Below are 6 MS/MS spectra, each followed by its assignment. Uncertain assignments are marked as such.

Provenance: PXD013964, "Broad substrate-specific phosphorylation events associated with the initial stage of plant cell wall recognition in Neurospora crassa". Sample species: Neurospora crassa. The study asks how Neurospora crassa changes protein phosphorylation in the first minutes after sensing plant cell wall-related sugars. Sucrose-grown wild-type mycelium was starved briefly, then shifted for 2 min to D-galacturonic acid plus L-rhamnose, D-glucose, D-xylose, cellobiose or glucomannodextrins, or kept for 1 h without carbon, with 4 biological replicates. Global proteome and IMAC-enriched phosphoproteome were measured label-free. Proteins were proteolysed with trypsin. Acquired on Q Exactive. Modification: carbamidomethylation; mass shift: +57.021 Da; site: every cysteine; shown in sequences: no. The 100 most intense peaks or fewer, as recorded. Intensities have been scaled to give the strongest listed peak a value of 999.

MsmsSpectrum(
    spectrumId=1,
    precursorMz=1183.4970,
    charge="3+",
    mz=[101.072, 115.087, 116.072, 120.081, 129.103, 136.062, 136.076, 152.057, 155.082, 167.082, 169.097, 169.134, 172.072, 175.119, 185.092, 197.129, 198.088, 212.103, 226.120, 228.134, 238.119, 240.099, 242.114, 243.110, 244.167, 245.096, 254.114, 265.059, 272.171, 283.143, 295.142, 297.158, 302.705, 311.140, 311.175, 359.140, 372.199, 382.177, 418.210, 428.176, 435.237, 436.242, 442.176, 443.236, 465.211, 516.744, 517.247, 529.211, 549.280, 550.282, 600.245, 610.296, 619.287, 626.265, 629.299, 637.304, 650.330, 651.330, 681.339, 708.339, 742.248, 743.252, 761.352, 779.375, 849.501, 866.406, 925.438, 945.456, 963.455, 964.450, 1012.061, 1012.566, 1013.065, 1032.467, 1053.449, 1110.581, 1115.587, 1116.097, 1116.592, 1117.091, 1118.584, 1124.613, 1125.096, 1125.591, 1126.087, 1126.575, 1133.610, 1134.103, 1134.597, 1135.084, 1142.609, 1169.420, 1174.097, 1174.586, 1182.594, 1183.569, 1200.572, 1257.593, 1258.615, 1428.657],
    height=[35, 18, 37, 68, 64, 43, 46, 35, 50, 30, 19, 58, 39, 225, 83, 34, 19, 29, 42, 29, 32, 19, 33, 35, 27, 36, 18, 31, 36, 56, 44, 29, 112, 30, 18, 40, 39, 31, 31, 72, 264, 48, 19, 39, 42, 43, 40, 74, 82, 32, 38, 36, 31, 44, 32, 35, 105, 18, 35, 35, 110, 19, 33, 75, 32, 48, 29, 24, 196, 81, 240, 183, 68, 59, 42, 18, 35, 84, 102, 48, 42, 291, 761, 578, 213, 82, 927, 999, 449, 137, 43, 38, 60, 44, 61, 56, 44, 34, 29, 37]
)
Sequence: GNSGDFGMSALNLGNNQSEQGNGPAS[+79.9663]PSETNPYR as its M+1 isotope
Confidence: probable, 90%
Other possibilities: none in contention
Modified residues: phosphorylation on S26 | Monoisotopic mass: 3546.4743 Da | Neutral mass: 3547.469 Da (M+1 peak)
What each peak is:
101.072	Imm-Q
120.081	Imm-F
136.076	Imm-Y
172.072	b_2
175.119	y_1
226.120	int. GPA
418.210	y_3-NH3
435.237	y_3
436.242	y_3 13C
516.744	y_9-H3PO4 2+
517.247	y_9-H3PO4 2+ 13C
549.280	y_4
550.282	y_4 13C
629.299	y_12-H3PO4 2+
650.330	y_5
651.330	y_5 13C
761.352	y_6-H2O
779.375	y_6
866.406	y_7
945.456	y_8-H2O
963.455	y_8
964.450	y_8 13C
1032.467	y_9-H3PO4
1200.572	y_11-H3PO4
1257.593	y_12-H3PO4
1428.657	y_14-H3PO4

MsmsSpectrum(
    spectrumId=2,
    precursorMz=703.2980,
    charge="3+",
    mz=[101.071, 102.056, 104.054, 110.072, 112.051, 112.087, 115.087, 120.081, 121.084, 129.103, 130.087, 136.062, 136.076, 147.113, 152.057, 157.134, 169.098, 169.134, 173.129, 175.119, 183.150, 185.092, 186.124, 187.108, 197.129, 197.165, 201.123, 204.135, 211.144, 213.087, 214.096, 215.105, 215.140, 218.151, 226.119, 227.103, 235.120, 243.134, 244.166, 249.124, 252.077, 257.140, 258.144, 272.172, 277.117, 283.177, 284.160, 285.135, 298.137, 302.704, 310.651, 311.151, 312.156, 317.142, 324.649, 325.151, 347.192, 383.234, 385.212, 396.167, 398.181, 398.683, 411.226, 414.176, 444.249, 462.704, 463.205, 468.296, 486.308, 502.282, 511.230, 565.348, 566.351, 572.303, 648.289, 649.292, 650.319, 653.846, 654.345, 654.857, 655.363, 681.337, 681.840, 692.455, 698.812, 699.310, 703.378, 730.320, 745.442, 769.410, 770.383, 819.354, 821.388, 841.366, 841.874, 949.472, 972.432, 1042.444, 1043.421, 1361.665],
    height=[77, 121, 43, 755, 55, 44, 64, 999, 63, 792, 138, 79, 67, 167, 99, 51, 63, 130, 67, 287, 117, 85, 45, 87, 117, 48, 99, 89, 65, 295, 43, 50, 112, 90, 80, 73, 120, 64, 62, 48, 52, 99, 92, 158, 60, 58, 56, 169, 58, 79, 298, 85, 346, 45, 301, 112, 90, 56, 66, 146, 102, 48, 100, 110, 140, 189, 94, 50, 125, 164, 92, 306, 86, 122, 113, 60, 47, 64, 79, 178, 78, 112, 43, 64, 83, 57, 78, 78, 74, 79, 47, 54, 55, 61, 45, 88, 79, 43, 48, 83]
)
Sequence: HFEPHFEISDES[+79.9663]PQAEK as its M+1 isotope
Confidence: probable, 85%
Other possibilities: HFEPHFEIS[+79.9663]DESPQAEK as its M+1 isotope [outside chance, 10%]
Modified residues: phosphorylation on S12 | Monoisotopic mass: 2105.8732 Da | Neutral mass: 2106.872 Da (M+1 peak)
What each peak is for the first candidate:
101.071	Imm-Q
102.056	Imm-E
110.072	Imm-H
120.081	Imm-F
121.084	Imm-F 13C
129.103	y_1-H2O
130.087	y_1-NH3
147.113	y_1
257.140	a_2
258.144	y_2-H2O
285.135	b_2
324.649	b_5 2+
325.151	b_5 2+ 13C
347.192	y_3
396.167	b_3-H2O
398.181	b_6 2+
398.683	b_6 2+ 13C
414.176	b_3
462.704	b_7 2+
463.205	b_7 2+ 13C
511.230	b_4
572.303	y_5
648.289	b_5
649.292	b_5 13C
972.432	y_9-H3PO4

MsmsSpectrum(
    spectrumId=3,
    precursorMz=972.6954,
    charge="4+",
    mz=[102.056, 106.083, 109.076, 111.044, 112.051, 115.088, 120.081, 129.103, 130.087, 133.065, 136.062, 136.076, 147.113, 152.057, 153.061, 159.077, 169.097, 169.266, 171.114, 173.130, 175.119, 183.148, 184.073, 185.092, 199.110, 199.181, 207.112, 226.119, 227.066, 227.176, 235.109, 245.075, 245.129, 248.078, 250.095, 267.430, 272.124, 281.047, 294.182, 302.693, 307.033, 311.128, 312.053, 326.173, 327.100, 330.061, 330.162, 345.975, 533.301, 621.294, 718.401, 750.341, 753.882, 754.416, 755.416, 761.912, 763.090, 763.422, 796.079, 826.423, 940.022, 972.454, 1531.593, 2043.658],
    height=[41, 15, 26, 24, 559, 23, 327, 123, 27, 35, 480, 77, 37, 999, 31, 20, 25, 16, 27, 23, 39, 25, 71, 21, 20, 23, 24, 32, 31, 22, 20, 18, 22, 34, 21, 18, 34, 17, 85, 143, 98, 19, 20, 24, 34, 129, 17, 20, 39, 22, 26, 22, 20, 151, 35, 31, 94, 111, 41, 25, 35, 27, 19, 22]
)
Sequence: FSGTDLEY[+79.9663]SDDELGEDGVLLESPLDKLDPYSIFK as its M+1 isotope
Confidence: uncertain, 45%
Other possibilities: FSGTDLEYS[+79.9663]DDELGEDGVLLESPLDKLDPYSIFK as its M+1 isotope [uncertain, 40%]
Neutral mass: 3886.752 Da (M+1 peak)
What each peak is for the first candidate:
102.056	Imm-E
120.081	Imm-F
129.103	y_1-H2O
130.087	y_1-NH3
136.076	Imm-Y
147.113	y_1
207.112	a_2
235.109	b_2
294.182	y_2
621.294	b_6
718.401	y_12 2+
750.341	b_7
754.416	y_6
755.416	y_6 13C
761.912	y_13 2+
826.423	y_14 2+
972.454	p 4+

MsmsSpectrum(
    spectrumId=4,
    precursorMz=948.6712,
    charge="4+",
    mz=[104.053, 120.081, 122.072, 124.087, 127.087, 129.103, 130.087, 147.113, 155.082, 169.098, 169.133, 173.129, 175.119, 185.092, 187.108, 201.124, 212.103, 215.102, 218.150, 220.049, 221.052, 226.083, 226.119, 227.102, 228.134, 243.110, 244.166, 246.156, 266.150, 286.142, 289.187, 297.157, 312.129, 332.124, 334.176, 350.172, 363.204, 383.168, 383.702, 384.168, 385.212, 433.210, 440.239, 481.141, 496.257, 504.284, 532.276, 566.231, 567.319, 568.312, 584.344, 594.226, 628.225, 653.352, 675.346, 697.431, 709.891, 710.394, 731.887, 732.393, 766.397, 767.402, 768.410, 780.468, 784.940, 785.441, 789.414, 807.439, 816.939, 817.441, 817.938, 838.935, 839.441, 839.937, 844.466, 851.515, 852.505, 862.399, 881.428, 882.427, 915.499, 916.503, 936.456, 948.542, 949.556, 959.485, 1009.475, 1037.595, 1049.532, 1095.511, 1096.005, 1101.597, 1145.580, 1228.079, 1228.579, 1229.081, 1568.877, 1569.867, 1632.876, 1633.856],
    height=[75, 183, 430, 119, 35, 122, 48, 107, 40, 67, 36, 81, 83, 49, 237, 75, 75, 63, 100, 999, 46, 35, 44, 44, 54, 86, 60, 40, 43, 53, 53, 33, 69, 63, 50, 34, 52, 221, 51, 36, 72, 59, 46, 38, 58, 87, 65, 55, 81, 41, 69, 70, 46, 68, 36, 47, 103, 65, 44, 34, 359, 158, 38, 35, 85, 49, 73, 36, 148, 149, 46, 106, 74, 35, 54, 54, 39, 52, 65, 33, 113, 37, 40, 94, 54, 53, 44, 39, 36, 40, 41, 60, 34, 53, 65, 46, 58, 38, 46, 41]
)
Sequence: NQS[+79.9663]AIPNMGMGGPPPAPSAGASGSTFGNFQDPTQGHAR as its M+2 isotope
Confidence: probable, 85%
Other possibilities: none in contention
Modified residues: phosphorylation on S3 | Monoisotopic mass: 3788.6461 Da | Neutral mass: 3790.656 Da (M+2 peak)
What each peak is:
104.053	Imm-M
120.081	Imm-F
175.119	y_1
212.103	int. GGP
226.083	b_2-NH3
243.110	b_2
246.156	y_2
266.150	int. PPA
312.129	b_3-H3PO4
363.204	int. PPPA
383.168	b_4-H3PO4
383.702	y_7 2+
384.168	b_4-H3PO4 13C
440.239	y_4
481.141	b_4
496.257	b_5-H3PO4
566.231	a_5
594.226	b_5
766.397	y_7
767.402	y_7 13C
768.410	y_7 13C2
881.428	y_8
882.427	y_8 13C
1009.475	y_9
1095.511	y_22 2+
1096.005	y_22 2+ 13C
1228.079	y_25 2+
1228.579	y_25 2+ 13C
1229.081	y_25 2+ 13C2

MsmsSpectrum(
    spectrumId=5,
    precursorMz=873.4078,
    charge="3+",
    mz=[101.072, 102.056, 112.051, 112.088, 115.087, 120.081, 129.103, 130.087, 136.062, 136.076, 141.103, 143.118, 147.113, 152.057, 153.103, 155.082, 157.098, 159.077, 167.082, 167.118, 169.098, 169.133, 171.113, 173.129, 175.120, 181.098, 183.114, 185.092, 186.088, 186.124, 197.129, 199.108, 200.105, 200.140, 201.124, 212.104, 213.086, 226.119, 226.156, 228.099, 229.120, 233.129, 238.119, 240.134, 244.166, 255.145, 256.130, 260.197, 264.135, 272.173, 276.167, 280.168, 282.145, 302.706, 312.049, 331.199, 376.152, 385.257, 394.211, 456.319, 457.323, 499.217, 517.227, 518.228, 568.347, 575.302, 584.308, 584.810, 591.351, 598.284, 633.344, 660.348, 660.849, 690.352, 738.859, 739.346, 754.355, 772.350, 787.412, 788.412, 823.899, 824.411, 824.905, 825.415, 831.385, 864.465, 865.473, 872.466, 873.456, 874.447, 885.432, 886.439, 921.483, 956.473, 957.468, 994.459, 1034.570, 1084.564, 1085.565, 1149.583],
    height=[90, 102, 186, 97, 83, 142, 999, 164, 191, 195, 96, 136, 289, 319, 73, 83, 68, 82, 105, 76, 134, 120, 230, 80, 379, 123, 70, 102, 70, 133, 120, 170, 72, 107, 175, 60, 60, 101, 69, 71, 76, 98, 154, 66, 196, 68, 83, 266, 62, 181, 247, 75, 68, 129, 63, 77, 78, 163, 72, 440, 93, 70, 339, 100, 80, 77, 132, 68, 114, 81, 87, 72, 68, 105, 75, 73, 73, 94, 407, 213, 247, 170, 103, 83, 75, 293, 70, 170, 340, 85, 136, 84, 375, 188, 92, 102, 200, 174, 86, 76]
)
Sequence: KGSEDPASLAKT[+79.9663]PTT[+79.9663]EEASTPVLK as its M+1 isotope
Confidence: outside chance, 30%
Other possibilities: KGSEDPASLAKT[+79.9663]PT[+79.9663]TEEASTPVLK as its M+1 isotope [outside chance, 30%]; KGSEDPASLAKT[+79.9663]PTTEEAST[+79.9663]PVLK as its M+1 isotope [outside chance, 15%]; KGSEDPASLAKT[+79.9663]PTTEEAS[+79.9663]TPVLK as its M+1 isotope [outside chance, 5%]
Neutral mass: 2617.202 Da (M+1 peak)
What each peak is for the first candidate:
102.056	Imm-E
129.103	y_1-H2O
130.087	y_1-NH3
147.113	y_1
169.098	b_2-NH3
186.124	b_2
255.145	b_3-H2O
256.130	b_3-NH3
260.197	y_2
456.319	y_4
457.323	y_4 13C
499.217	b_5-H2O
517.227	b_5
518.228	b_5 13C
568.347	int. PASLAK
584.308	b_12-H3PO4 2+
584.810	b_12-H3PO4 2+ 13C
772.350	b_8
831.385	y_14 2+
885.432	b_9
886.439	b_9 13C
956.473	b_10
957.468	b_10 13C
1084.564	b_11
1085.565	b_11 13C

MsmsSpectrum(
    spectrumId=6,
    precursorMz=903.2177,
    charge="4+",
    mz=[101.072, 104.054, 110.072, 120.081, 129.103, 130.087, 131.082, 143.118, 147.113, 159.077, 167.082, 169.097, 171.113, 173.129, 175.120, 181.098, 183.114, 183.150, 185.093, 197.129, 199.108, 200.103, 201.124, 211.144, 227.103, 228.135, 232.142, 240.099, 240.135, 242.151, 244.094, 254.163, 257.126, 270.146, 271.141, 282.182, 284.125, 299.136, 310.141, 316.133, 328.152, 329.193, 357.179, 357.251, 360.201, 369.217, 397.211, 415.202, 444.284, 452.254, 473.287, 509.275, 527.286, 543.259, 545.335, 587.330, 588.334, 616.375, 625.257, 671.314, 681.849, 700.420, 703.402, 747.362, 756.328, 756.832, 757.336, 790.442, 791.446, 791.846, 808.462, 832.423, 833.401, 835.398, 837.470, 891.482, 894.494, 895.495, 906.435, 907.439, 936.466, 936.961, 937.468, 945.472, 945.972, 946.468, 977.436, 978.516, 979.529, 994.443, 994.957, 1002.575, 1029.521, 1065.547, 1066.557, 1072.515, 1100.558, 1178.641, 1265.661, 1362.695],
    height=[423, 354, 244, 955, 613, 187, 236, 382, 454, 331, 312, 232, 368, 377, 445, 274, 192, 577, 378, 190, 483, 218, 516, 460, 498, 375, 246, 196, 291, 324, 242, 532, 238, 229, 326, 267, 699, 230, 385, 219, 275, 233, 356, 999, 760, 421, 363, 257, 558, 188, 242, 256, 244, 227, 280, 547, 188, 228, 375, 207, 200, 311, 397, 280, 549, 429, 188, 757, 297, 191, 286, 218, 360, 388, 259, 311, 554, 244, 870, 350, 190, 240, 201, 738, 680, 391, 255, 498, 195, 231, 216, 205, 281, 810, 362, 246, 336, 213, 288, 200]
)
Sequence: KSS[+79.9663]LEPLAPSMVQQLQDLQGLSLSSTSSATSPLK as its M+1 isotope
Confidence: uncertain, 55%
Other possibilities: KS[+79.9663]SLEPLAPSMVQQLQDLQGLSLSSTSSATSPLK as its M+1 isotope [outside chance, 30%]
Neutral mass: 3608.842 Da (M+1 peak)
What each peak is for the first candidate:
101.072	Imm-Q
104.054	Imm-M
129.103	y_1-H2O
130.087	y_1-NH3
147.113	y_1
199.108	b_2-NH3
240.099	b_4-NH3 2+
282.182	int. PLA
316.133	int. PSM
357.179	int. LQD
357.251	y_3
369.217	b_7-H3PO4 2+
415.202	int. PSMV
444.284	y_4
527.286	b_5-H3PO4
543.259	int. PSMVQ
545.335	y_5
616.375	y_6
625.257	b_5
703.402	y_7
790.442	y_8
791.446	y_8 13C
808.462	b_8-H3PO4
835.398	b_7
891.482	y_9
906.435	b_8
907.439	b_8 13C
978.516	y_10
1065.547	y_11
1066.557	y_11 13C
1072.515	b_10-H2O
1178.641	y_12
1265.661	y_13